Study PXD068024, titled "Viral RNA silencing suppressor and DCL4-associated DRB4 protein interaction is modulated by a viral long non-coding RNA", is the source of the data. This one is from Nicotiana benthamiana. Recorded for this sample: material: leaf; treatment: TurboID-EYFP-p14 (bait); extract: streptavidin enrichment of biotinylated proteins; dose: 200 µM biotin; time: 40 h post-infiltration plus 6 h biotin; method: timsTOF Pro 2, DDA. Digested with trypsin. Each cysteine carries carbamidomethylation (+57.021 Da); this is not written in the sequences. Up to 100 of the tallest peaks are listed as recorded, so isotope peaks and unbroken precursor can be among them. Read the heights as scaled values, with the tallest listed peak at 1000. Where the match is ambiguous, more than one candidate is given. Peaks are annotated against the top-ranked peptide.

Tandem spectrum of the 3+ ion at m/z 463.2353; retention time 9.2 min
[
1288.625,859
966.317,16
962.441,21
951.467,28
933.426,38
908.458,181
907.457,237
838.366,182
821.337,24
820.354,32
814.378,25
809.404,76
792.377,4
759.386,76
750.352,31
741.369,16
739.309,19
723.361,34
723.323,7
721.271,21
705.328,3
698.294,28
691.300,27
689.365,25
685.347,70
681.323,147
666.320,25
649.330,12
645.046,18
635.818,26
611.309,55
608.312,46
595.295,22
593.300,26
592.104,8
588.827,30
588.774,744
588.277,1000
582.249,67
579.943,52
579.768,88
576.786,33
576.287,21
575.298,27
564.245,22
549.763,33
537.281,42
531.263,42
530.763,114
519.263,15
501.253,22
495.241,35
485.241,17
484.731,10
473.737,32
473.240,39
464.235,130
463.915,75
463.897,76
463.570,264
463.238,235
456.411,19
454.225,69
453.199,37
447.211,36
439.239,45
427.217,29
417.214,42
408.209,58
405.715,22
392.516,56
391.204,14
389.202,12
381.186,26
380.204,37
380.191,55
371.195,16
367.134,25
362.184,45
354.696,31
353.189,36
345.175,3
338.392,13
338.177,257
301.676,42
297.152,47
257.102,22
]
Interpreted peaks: y2 +YR at 338.177; y4 +ED at 582.249; y5 +V at 681.323; y6 +K at 809.404; y9++ +GGH at 530.763; y10++ +D at 588.277; y10+++ at 392.516; y11 +L at 1288.625; y4-H2O at 564.245; y6-NH3 at 792.377; y10-NH3++ at 579.768; y11-H2O++ at 635.818; b7-H2O at 689.365; p+++ at 463.238; internal DGGH at 367.134; internal GGHK at 380.204; p+++ iso1 at 463.570; y9++ iso1 at 531.263; y10++ iso1 at 588.774
Potential peptides:
1. VLDGGHKVEDYR	99%
Modifications: none; Chemical formula: C60H94N18O20; Precursor mass error: -3.7 ppm; Bond coverage: 7 of 11; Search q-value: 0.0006; Order not shown by the fragments: G4-H6, E9-D10, Y11-R12